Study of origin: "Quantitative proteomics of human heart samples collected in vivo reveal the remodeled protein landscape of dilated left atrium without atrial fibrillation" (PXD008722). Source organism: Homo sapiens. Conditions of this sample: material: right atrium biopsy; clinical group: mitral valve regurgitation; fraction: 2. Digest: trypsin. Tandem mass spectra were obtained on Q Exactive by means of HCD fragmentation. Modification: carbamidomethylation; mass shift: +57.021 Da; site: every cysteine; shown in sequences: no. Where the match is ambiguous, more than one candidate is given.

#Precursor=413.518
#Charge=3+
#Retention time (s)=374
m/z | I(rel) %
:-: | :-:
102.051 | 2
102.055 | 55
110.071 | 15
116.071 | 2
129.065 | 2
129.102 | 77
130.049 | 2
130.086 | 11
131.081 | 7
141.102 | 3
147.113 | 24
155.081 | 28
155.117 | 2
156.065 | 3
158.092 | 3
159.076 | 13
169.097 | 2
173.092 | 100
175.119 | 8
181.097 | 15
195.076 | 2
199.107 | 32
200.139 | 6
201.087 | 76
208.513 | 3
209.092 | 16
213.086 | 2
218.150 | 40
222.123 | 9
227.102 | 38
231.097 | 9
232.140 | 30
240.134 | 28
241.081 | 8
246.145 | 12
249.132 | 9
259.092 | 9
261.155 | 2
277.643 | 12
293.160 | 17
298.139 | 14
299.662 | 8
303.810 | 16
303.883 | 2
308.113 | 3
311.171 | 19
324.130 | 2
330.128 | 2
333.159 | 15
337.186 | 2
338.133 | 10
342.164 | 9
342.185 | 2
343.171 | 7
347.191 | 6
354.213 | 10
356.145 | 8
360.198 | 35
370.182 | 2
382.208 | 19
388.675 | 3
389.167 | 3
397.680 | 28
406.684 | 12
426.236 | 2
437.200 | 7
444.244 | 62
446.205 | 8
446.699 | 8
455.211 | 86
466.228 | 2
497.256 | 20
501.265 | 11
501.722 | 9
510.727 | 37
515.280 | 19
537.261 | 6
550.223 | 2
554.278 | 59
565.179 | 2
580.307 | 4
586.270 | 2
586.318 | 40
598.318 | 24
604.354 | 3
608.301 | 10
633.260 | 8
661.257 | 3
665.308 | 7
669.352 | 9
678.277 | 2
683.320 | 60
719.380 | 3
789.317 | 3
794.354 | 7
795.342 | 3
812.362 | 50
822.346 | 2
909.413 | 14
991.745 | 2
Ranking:
- AEEPEEGHQGR	99%
Elemental formula: C49H75N17O21
Calculated mass: 1237.5323 Da
Intensity explained: 59%
Bond coverage: 9 of 10
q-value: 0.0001
Protein match: Isoform 2 of Sarcalumenin (SRL, Q86TD4-1)
Precursor neutral mass: 1237.532 Da
Residues whose order the peaks leave open: A1-E2
Ions assigned: 175.119 is y1, 232.140 is y2, 360.198 is y3, 497.256 is y4, 249.132 is y4^2, 554.278 is y5, 277.643 is y5^2, 683.320 is y6, 342.164 is y6^2, 812.362 is y7, 406.684 is y7^2, 909.413 is y8, 455.211 is y8^2, 303.810 is y8^3, 201.087 is b2, 330.128 is b3, 158.092 is y1-NH3, 342.185 is y3-H2O, 343.171 is y3-NH3, 665.308 is y6-H2O, 333.159 is y6-H2O^2, 794.354 is y7-H2O, 795.342 is y7-NH3, 397.680 is y7-H2O^2, 446.205 is y8-H2O^2, 446.699 is y8-NH3^2, 510.727 is y9-H2O^2, 173.092 is a2, 199.107 is internal EP-CO, 209.092 is internal EP-H2O, 227.102 is internal EP, 231.097 is internal EE-CO, 241.081 is internal EE-H2O, 259.092 is internal EE, 324.130 is internal EGH, 338.133 is internal EEP-H2O, 356.145 is internal EEP, 550.223 is internal PEEGH, 102.055 is imm E, 110.071 is imm H